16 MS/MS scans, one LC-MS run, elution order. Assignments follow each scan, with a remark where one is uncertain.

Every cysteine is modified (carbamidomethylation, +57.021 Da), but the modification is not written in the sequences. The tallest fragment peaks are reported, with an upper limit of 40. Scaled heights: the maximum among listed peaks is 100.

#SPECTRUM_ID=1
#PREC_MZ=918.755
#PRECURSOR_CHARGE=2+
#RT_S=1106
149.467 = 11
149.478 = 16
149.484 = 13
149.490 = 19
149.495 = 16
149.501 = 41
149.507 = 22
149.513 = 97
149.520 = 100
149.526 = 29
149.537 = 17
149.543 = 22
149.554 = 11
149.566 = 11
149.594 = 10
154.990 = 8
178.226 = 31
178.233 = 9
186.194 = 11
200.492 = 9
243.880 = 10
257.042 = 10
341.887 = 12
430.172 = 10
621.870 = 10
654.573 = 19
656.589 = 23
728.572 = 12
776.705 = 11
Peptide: no peptide assigned

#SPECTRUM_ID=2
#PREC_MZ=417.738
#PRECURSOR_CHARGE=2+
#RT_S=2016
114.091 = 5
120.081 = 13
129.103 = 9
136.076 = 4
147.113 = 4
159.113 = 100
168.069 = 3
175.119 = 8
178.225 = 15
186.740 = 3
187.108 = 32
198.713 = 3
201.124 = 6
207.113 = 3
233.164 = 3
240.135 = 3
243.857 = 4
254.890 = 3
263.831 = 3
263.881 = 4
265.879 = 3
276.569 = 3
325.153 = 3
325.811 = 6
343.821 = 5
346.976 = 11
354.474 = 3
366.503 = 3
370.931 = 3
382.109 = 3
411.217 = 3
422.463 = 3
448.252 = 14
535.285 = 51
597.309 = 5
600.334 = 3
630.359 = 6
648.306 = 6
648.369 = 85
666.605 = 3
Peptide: SVLSSSVR
P(correct): 0.70
Ions assigned:
m/z 159.113: a2
m/z 175.119: y1
m/z 187.108: b2
m/z 201.124: int LS
m/z 448.252: y4
m/z 535.285: y5
m/z 630.359: y6-H2O
m/z 648.369: y6

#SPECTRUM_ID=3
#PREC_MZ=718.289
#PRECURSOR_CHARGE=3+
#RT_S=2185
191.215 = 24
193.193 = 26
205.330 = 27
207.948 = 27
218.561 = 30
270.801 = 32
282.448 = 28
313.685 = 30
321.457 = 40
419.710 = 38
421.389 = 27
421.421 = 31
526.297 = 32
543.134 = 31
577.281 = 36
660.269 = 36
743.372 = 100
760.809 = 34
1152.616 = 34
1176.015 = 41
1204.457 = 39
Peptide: not identified

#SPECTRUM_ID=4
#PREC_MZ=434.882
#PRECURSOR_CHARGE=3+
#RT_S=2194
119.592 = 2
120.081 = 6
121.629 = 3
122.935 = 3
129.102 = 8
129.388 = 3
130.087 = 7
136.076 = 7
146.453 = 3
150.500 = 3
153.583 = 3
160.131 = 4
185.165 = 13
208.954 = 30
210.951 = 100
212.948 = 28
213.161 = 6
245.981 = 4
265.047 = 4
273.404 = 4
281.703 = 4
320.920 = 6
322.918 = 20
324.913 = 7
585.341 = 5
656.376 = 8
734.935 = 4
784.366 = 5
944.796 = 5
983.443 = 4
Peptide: no confident match

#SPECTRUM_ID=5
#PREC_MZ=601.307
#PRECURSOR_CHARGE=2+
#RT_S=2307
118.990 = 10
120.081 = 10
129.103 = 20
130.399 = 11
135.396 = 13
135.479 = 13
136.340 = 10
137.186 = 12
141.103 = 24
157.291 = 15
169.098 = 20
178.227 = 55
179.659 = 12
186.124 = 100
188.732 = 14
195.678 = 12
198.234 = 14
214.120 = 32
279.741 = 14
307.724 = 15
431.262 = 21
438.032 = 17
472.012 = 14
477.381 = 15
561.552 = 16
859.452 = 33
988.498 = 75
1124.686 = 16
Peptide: NVEEAVEVANK
P(correct): 0.75
Ions assigned:
m/z 129.103: y1-H2O
m/z 186.124: a2
m/z 214.120: b2
m/z 431.262: y4
m/z 859.452: y8
m/z 988.498: y9

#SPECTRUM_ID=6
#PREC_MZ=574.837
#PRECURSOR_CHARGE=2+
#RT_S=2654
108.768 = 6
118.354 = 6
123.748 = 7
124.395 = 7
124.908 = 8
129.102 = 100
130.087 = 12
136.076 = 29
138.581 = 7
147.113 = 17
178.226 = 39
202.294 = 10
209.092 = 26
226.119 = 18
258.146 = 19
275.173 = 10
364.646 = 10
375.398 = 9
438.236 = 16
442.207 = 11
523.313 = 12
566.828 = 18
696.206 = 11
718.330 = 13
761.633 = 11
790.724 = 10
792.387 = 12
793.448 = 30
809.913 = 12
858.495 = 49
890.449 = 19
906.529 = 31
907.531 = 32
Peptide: NKLELLYQK
P(correct): 0.90
Ions assigned:
m/z 129.102: y1-H2O
m/z 130.087: y1-NH3
m/z 136.076: imm(Y)
m/z 147.113: y1
m/z 226.119: b2-NH3
m/z 258.146: y2-NH3
m/z 275.173: y2
m/z 438.236: y3
m/z 793.448: y6
m/z 906.529: y7
m/z 907.531: y7 isotope

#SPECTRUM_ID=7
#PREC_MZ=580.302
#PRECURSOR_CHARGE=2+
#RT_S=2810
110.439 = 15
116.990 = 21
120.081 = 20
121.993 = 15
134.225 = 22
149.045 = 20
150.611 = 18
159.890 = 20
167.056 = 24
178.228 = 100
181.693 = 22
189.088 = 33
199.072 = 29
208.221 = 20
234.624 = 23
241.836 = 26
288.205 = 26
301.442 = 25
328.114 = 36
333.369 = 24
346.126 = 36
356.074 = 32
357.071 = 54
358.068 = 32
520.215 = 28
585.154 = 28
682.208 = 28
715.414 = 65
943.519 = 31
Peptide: DTEVQVAELR
P(correct): 0.80
Ions assigned:
m/z 189.088: a2
m/z 199.072: b2-H2O
m/z 288.205: y2
m/z 328.114: b3-H2O
m/z 346.126: b3
m/z 715.414: y6
m/z 943.519: y8

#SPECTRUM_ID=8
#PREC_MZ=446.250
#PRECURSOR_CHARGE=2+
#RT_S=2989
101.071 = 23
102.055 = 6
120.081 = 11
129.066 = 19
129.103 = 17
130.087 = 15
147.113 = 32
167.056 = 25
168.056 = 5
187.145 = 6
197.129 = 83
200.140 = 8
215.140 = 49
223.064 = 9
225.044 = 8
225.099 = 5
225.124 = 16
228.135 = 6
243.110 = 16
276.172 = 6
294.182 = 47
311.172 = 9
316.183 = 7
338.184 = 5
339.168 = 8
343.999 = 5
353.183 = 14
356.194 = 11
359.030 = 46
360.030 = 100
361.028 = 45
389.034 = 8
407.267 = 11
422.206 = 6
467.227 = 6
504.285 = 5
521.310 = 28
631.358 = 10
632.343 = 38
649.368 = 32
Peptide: EIQNIFK
P(correct): 0.95
Ions assigned:
m/z 101.071: imm(Q)
m/z 102.055: a1
m/z 120.081: imm(F)
m/z 129.103: y1-H2O
m/z 130.087: y1-NH3
m/z 147.113: y1
m/z 215.140: a2
m/z 225.124: b2-H2O
m/z 276.172: y2-H2O
m/z 294.182: y2
m/z 353.183: b3-H2O
m/z 356.194: int IQN
m/z 407.267: y3
m/z 467.227: b4-H2O
m/z 504.285: y4-NH3
m/z 521.310: y4
m/z 632.343: y5-NH3
m/z 649.368: y5

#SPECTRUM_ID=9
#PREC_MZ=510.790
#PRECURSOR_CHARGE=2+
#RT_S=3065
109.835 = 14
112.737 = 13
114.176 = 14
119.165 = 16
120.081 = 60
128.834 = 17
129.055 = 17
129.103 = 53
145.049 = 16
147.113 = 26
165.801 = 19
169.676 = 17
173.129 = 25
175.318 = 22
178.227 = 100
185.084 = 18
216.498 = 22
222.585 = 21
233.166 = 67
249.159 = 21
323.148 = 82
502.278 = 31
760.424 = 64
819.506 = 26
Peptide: unassigned

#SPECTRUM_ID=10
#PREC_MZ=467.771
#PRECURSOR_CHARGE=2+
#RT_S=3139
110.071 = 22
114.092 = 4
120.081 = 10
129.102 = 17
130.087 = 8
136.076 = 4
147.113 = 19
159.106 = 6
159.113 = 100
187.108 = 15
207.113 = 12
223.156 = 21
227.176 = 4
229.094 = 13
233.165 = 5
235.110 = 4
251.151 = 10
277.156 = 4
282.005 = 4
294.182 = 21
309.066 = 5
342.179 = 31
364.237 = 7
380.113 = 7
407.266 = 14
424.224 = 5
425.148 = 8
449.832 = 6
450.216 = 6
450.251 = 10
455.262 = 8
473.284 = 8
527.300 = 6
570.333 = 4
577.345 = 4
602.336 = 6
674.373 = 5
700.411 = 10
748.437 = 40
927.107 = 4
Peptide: SVNNLIFK
P(correct): 0.65
Ions assigned:
m/z 120.081: imm(F)
m/z 129.102: y1-H2O
m/z 130.087: y1-NH3
m/z 147.113: y1
m/z 159.113: a2
m/z 187.108: b2
m/z 227.176: int LI
m/z 229.094: int NN
m/z 277.156: y2-NH3
m/z 294.182: y2
m/z 342.179: int NNL
m/z 407.266: y3
m/z 455.262: int NNLI
m/z 748.437: y6
Further peaks fit a co-eluting peptide: HIIYFLK, charge 2, m/z 467.28; its peaks: b2 251.151, b3 364.237, b4 527.300, y4 570.333, b5 674.373

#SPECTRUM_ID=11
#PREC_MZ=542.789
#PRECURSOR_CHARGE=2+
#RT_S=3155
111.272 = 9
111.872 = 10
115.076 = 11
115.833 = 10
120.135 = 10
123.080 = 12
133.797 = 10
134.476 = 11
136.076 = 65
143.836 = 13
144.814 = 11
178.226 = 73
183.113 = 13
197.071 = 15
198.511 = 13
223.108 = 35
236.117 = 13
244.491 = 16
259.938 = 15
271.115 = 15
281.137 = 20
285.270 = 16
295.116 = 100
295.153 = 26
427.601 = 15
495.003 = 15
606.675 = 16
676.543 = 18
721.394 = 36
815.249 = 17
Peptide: no reliable match

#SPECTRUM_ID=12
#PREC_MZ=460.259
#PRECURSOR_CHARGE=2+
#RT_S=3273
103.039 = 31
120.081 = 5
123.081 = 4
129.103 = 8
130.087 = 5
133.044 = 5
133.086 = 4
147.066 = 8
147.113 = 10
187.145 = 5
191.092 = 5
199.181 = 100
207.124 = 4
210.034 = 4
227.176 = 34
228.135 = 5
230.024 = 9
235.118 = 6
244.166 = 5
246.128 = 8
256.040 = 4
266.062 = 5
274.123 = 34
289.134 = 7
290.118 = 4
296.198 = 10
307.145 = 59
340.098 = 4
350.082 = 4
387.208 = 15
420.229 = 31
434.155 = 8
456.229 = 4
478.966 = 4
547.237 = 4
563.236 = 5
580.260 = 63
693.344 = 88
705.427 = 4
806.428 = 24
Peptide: LLICICK
P(correct): 0.98
Ions assigned:
m/z 129.103: y1-H2O
m/z 130.087: y1-NH3
m/z 133.044: imm(C(cam))
m/z 147.113: y1
m/z 199.181: a2
m/z 227.176: b2
m/z 246.128: int IC-CO
m/z 274.123: int IC
m/z 289.134: y2-H2O
m/z 290.118: y2-NH3
m/z 307.145: y2
m/z 387.208: int LIC
m/z 420.229: y3
m/z 434.155: int CIC
m/z 547.237: int ICIC
m/z 563.236: y4-NH3
m/z 580.260: y4
m/z 693.344: y5
m/z 806.428: y6

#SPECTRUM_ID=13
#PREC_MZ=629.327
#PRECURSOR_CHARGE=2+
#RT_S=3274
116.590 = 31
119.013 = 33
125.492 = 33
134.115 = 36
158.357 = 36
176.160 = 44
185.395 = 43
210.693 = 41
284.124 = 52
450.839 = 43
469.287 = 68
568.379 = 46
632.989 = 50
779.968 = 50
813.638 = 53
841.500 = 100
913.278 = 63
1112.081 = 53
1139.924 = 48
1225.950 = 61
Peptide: unassigned

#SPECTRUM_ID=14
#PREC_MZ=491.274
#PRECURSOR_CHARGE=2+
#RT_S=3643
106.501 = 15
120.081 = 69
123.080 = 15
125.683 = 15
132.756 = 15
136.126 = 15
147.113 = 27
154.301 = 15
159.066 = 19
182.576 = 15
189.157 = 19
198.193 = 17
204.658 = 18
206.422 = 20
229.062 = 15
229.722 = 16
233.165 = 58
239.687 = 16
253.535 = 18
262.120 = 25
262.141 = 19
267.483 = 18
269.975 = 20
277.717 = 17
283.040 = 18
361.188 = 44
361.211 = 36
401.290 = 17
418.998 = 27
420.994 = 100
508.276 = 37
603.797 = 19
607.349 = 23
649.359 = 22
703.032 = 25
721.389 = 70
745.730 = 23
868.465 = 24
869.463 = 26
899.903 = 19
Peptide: IFNVFVDK
P(correct): 0.90
Other contenders: FINVFVDK, probability 0.10
More than one sequence is compatible with the scan.
Ions assigned, taking the likeliest candidate:
m/z 120.081: imm(F)
m/z 147.113: y1
m/z 233.165: a2
m/z 262.141: y2
m/z 361.188: int FNV
m/z 361.211: y3
m/z 508.276: y4
m/z 607.349: y5
m/z 721.389: y6
m/z 868.465: y7
m/z 869.463: y7 isotope

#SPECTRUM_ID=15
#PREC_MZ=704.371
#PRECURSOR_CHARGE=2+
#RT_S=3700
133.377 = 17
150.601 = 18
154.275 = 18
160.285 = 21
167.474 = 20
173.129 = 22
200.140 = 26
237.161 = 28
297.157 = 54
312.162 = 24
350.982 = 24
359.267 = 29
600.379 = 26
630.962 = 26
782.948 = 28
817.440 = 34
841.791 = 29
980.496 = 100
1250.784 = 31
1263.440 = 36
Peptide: VTNIYDVDEVLK
P(correct): 0.85
Ions assigned:
m/z 173.129: a2
m/z 297.157: b3-H2O
m/z 359.267: y3
m/z 817.440: y7
m/z 980.496: y8

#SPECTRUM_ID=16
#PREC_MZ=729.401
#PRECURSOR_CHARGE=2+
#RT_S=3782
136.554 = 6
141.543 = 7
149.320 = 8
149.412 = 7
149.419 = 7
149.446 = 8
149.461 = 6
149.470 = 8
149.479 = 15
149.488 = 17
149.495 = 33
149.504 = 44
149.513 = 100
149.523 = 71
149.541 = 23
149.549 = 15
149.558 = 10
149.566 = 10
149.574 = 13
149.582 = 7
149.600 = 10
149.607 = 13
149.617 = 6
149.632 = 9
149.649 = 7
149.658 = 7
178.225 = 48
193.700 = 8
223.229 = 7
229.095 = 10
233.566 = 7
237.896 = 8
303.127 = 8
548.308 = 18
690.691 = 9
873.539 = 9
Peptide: NNNELLLVSLSNK
P(correct): 0.55
Ions assigned:
m/z 229.095: b2
m/z 548.308: y5
m/z 873.539: y8

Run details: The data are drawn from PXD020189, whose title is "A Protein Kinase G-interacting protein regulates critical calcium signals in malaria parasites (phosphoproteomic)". Origin (species): Plasmodium berghei ANKA. Cleaved with trypsin. Recorded on Orbitrap Fusion Lumos.